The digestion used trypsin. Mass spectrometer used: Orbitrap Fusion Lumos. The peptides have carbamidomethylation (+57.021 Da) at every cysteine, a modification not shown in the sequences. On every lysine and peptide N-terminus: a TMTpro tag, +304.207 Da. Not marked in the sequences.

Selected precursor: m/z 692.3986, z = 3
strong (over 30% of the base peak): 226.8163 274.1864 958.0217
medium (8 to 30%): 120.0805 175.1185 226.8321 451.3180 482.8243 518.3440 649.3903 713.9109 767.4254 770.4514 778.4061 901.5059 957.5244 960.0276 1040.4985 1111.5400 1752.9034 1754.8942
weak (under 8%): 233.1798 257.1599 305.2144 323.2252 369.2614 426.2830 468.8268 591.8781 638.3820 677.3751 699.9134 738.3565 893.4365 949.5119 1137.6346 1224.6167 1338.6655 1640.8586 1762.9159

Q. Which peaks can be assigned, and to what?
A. 120.0805 (F immonium), 175.1185 (y(1)), 257.1599 (y(2)-NH3), 274.1864 (y(2)), 305.2144 (intact tag), 369.2614 (b(1)++), 426.2830 (b(2)++), 482.8243 (b(3)++), 518.3440 (b(4)++), 591.8781 (b(5)++), 649.3903 (b(6)++), 713.9109 (b(7)++), 770.4514 (b(8)++), 778.4061 (y(6)), 893.4365 (y(7)), 901.5059 (b(10)++), 1040.4985 (y(8)), 1111.5400 (y(9)), 1224.6167 (y(10)), 1338.6655 (y(11))

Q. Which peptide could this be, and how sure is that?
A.
1. KNLAFDELFDVR (99%)